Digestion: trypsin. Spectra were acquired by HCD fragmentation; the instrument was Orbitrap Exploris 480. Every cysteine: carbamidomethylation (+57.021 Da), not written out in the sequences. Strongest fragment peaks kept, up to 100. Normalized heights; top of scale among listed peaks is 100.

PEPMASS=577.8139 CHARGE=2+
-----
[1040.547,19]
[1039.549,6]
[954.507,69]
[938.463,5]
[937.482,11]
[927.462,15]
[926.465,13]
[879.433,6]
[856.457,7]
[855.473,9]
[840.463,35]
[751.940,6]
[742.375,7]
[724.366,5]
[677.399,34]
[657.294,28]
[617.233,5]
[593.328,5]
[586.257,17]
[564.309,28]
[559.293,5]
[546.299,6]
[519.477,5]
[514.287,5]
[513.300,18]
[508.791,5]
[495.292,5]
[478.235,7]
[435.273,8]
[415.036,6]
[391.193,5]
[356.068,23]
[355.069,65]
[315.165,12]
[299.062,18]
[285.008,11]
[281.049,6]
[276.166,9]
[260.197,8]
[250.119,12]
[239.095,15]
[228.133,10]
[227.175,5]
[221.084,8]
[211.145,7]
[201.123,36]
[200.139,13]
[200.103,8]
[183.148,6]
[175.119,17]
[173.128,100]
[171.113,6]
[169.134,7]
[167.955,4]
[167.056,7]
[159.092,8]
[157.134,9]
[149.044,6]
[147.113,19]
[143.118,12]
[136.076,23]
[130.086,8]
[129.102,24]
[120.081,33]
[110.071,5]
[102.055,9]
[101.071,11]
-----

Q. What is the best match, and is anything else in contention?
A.
  SLNYLEFLR: 0.99

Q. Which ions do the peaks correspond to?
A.
173.128	a2
954.507	y7
201.123	b2
840.463	y6
677.399	y5
120.081	immonium F
564.309	y4
136.076	immonium Y
175.119	y1
200.139	int(LN-CO)
315.165	b3
937.482	y7-NH3
228.133	int(LN)
102.055	immonium E
435.273	y3
478.235	b4
546.299	y4-H2O

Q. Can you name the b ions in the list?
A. b2, b3 and b4.

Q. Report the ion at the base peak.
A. The peak at m/z 173.128 is the ion a2, which here means the first 2 residues (SL), charge 1+, minus CO.

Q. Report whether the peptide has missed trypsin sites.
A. Missed cleavages: none.

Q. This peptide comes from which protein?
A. Tyrosine--tRNA ligase (tyrS, Q1MG47, Rhizobium johnstonii), residues 134 to 142; it is shared, with other genes numbering 1.